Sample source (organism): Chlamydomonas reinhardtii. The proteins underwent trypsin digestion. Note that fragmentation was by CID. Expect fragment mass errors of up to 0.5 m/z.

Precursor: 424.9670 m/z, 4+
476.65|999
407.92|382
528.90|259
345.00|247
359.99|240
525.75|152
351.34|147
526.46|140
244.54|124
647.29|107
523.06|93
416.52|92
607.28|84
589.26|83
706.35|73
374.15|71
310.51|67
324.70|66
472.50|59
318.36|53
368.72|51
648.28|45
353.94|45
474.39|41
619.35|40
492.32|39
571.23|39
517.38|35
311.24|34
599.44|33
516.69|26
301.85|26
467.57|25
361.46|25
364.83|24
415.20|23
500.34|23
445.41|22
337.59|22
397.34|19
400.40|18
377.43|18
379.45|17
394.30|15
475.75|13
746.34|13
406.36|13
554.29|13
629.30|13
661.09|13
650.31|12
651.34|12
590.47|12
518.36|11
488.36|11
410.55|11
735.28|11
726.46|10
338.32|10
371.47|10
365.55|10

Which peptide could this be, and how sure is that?
IKEEFVTDKDDMVK (secure)

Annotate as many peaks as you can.
492.32 [y4] | 607.28 [y5] | 476.65 [y8^2] | 525.75 [y9^2] | 599.44 [y10^2] | 528.90 [y13^3] | 500.34 [b4] | 647.29 [b5] | 589.26 [y5-18] | 648.28 [b5 iso1]

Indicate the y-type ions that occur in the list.
y4, y5, y8, y9, y10 and y13.

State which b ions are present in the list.
b4 and b5.

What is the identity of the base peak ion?
Ion: y8^2. m/z: 476.65. Corresponds to the last 8 residues (TDKDDMVK), charge 2+.

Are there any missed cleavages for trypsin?
Missed cleavage count: 2; located after K2 and K9.